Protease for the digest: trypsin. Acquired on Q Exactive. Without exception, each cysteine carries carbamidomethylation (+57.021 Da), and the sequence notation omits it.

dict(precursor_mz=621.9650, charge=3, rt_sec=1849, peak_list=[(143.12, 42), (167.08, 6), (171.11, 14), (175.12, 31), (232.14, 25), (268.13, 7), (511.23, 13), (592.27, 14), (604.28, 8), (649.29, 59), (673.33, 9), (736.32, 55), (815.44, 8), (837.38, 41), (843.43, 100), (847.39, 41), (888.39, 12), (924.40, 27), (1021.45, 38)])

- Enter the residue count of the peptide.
  Number of residues: 19.

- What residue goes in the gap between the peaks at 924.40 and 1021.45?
  For a gap of 97.05, the match is proline (P), with residue mass 97.05.

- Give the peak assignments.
  143.12 a2, 171.11 b2, 175.12 y1, 232.14 y2, 511.23 y11++, 592.27 y6, 649.29 y7, 736.32 y8, 815.44 a8, 843.43 b8, 847.39 y17++, 924.40 y10, 1021.45 y11

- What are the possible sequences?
  - AVTGRETQPSTSGGTSDGR (99%)

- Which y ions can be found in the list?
  y1, y2, y6, y7, y8, y10, y11 and y17.

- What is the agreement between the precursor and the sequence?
  The calculated value is m/z 621.9646, and the resulting error is +0.7 ppm.

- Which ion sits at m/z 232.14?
  m/z 232.14 is due to y2, that is, the last 2 residues (GR), charge 1+.

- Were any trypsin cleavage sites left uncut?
  1, C-terminal to R5.